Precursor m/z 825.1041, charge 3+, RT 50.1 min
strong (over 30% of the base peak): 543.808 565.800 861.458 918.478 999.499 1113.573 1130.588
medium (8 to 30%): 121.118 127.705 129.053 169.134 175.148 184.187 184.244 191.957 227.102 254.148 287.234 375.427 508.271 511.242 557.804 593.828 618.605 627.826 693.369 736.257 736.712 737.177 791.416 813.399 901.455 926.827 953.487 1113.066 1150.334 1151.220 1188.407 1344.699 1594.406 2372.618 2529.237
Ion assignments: 227.102 PE internal, 254.148 GPV internal, 508.271 b10²⁺, 557.804 b11²⁺, 565.800 y10²⁺, 693.369 b6, 791.416 y7, 861.458 b8, 901.455 b9-NH3, 918.478 b9, 1113.066 b22-H2O²⁺, 1113.573 y10-NH3, 1130.588 y10
Best match: LVTHQNPAGPVASAPELESKESVL - probable
PTMs: none; Molecular formula: C108H177N29O37; Calculated monoisotopic mass: 2472.2860 Da; Precursor mass error: +1.8 ppm; Cleavages seen: 7 of 23; Source protein: Neutral amino acid transporter A (SLC1A4, P43007); Position in protein: 509-532; Observed mass: 2472.290 Da; Order not shown by the fragments: L1-N6, P7-A8, A12-A14, P15-L17, E18-L24

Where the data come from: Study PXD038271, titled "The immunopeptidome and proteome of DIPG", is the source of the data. Sample from Homo sapiens. Sample details: strain: SU-DIPG38; material: cultured cells; health: diffuse intrinsic pontine glioma; medium: tumor stem medium; extract: HLA-A2 peptide pull-down (BB7.2); method: Q Exactive Plus, nanoLC-MS/MS DDA. Enzyme: none (no digestion step).